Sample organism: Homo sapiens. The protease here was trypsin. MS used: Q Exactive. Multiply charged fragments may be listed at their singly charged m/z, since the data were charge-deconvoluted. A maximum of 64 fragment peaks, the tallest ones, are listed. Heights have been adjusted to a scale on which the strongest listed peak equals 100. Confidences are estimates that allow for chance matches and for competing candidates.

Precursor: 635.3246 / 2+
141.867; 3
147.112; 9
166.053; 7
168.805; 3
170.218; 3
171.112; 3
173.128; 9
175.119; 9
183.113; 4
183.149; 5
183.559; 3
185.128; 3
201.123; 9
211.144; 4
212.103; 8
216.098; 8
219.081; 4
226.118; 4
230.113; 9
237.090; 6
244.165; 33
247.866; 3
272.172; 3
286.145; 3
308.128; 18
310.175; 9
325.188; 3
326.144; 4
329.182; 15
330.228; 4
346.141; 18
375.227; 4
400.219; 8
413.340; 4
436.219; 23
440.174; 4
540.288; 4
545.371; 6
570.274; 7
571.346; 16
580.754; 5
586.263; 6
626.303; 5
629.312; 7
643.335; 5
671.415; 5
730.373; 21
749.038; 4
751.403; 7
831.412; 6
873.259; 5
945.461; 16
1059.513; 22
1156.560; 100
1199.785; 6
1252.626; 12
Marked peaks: 147.112 (y1+ +K); 244.165 (y2+ +P); 643.335 (y6+); 730.373 (y7+ +S); 831.412 (y8+ +T); 945.461 (y9+ +N); 1059.513 (y10+ +N); 1156.560 (y11+ +P); 211.144 (b2+ +LP); 325.188 (b3+ +N); 540.288 (b5+ +NT); 626.303 (y6-NH3+); 570.274 (y11-NH3++); 183.149 (a2+); 212.103 (internal PN); 216.098 (internal NT); 226.118 (internal PQ); 326.144 (internal PNN)
Assignment: LPNNTSSSPQPK 99%
Molecular formula: C53H88N16O20 | Monoisotopic mass: 1268.6361 Da | Intensity explained: 50% | Cleavages seen: 8 of 11 | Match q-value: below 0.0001 | Organism: Homo sapiens | Measured neutral mass: 1268.635 Da | Peptide ends: one end was not made by the enzyme